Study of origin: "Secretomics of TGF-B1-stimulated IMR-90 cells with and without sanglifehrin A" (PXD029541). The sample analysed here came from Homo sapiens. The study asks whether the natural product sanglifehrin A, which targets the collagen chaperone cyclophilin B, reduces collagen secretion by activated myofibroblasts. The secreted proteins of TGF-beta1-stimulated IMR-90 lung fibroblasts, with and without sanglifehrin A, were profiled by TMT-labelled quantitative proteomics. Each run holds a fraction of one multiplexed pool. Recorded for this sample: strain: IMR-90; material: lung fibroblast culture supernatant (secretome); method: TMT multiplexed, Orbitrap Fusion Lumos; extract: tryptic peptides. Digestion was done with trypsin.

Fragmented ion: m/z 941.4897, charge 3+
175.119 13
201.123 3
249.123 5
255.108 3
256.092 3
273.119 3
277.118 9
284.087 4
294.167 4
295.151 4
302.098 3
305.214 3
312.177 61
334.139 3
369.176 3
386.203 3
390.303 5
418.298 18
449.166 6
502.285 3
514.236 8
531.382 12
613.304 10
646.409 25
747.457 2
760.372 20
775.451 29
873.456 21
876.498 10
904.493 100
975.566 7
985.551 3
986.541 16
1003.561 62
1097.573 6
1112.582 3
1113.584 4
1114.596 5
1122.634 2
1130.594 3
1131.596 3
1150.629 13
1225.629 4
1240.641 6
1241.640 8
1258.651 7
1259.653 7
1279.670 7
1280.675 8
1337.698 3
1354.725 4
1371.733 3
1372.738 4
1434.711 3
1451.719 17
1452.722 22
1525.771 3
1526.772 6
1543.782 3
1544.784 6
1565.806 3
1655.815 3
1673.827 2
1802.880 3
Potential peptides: unknown